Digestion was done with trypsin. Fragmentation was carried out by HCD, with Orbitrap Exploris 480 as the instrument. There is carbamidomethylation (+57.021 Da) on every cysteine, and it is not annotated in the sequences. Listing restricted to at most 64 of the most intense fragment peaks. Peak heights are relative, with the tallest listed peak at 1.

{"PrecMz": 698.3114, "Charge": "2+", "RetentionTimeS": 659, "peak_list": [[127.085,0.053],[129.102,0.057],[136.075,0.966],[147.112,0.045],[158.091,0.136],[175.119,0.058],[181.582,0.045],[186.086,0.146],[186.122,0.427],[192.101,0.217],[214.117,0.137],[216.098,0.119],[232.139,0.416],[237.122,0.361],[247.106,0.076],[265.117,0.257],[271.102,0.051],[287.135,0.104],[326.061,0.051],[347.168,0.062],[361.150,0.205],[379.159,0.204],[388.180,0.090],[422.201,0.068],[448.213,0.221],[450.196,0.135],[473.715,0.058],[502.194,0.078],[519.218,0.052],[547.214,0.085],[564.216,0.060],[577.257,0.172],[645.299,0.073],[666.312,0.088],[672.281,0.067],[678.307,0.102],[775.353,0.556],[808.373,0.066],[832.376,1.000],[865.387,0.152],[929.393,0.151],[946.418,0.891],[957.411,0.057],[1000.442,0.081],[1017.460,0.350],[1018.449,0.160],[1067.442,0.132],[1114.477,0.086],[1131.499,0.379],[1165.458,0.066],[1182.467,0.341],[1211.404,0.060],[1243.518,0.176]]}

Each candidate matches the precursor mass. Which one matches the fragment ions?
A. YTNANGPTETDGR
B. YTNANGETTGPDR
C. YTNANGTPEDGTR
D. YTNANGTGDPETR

A: YTNANGPTETDGR.

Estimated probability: 0.99
What each peak is: 136.075 = imm Y, 158.091 = y1-NH3, 175.119 = y1, 186.086 = NA internal, 216.098 = TN internal, 232.139 = y2, 237.122 = a2, 247.106 = b2-H2O, 265.117 = b2, 287.135 = TNA internal, 347.168 = y3, 361.150 = b3-H2O, 379.159 = b3, 388.180 = y7²⁺, 422.201 = a4, 448.213 = y4, 450.196 = b4, 473.715 = y9²⁺, 547.214 = b5-NH3, 577.257 = y5, 678.307 = y6, 775.353 = y7, 832.376 = y8, 929.393 = y9-NH3, 946.418 = y9, 1017.460 = y10, 1114.477 = y11-NH3, 1131.499 = y11